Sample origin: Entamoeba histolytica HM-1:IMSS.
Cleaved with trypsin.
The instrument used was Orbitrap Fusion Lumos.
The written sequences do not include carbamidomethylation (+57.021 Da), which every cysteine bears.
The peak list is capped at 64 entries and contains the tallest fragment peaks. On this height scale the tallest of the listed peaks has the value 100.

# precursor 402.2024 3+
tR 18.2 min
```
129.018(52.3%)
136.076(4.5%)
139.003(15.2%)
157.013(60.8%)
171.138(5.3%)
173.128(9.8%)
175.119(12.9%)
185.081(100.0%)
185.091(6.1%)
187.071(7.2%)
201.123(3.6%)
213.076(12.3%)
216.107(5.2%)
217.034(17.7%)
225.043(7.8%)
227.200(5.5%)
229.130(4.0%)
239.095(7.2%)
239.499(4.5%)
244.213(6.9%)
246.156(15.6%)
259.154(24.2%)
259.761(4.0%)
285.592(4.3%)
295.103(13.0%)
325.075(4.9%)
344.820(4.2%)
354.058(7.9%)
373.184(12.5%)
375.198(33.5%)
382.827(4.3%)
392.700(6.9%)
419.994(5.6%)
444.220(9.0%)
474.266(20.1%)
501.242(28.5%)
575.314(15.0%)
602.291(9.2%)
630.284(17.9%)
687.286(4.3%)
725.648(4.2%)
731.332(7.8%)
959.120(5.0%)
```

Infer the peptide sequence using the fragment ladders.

The precursor ion (m/z 402.2024, charge 3+) has a neutral mass of 1203.585 Da.

y ladder (C-terminus first), start = water + proton (19.018):
y1 175.119: +156.101 = R
y2 246.156: +71.037 = A
y3 375.198: +129.042 = E
y4 474.266: +99.068 = V
y5 575.314: +101.048 = T
Remainder from the last y ion to MH+: 629.28 = an unread stretch

b series, N-terminal residue first, counted from a proton (1.007):
b? 373.184: +372.177 = a mass that would fit W + W
b? 444.220: +71.036 = A
b? 501.242: +57.022 = G
b? 630.284: +129.042 = E
b? 731.332: +101.048 = T

That gives <372.177>AGETVEAR; these steps do not settle the rest.

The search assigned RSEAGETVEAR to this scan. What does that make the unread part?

The gap of 372.177 is RSE, calculated 372.176.
The whole peptide comes to 1203.584 Da, against 1203.585 measured.

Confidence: confident, 99%
Peak labels:
  175.119 y1
  246.156 y2
  375.198 y3
  474.266 y4
  575.314 y5
  373.184 b3
  444.220 b4
  501.242 b5
  630.284 b6
  731.332 b7
  229.130 y2-NH3
  602.291 a6